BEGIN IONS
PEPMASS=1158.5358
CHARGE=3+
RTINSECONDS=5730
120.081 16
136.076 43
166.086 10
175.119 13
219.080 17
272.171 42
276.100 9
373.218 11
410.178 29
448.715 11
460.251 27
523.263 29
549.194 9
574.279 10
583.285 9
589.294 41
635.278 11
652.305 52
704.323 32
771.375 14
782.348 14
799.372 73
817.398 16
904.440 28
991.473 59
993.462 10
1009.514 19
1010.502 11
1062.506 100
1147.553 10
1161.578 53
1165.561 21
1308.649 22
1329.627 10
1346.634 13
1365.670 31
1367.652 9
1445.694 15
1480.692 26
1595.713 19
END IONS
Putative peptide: NTGHLEFPLSSYVM[+15.9949]AGSADN[+0.9840]GFVASSIDESTPR, probability 0.98
Intensity explained: 93%
Cleavages seen: 23 of 32
Order not fixed by the main ion series: N1-H4, S10-Y12, M14-A18
Fragment assignments: y1 at 175.12; y2 at 272.17; y3 at 373.22; y4 at 460.25; y5 at 589.29; y6 at 704.32; y7 at 817.40; y8 at 904.44; y9 at 991.47; y10 at 1062.51; y11 at 1161.58; y12 at 1308.65; y13 at 1365.67; y14 at 1480.69; y15 at 1595.71; b4 at 410.18; b5 at 523.26; b6 at 652.31; b7 at 799.37; b8 2+ at 448.72; b9 at 1009.51; b12 at 1346.63; b13 at 1445.69; b6-NH3 at 635.28; b7-NH3 at 782.35; b11-H2O at 1165.56; b11-H2O 2+ at 583.29; b12-NH3 at 1329.63; a7 at 771.38; internal-M[+15.9949]A at 219.08; internal-M[+15.9949]AG at 276.10; Imm-F at 120.08; Imm-Y at 136.08

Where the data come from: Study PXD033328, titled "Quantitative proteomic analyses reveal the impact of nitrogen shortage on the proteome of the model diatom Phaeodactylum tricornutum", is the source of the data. The sample is from Phaeodactylum tricornutum. Sample details: strain: Pt1 CCMP2561; material: cells; time: 7 days. Cleavage enzyme: trypsin. The measurements used Q Exactive HF as the mass spectrometer and HCD for fragmentation.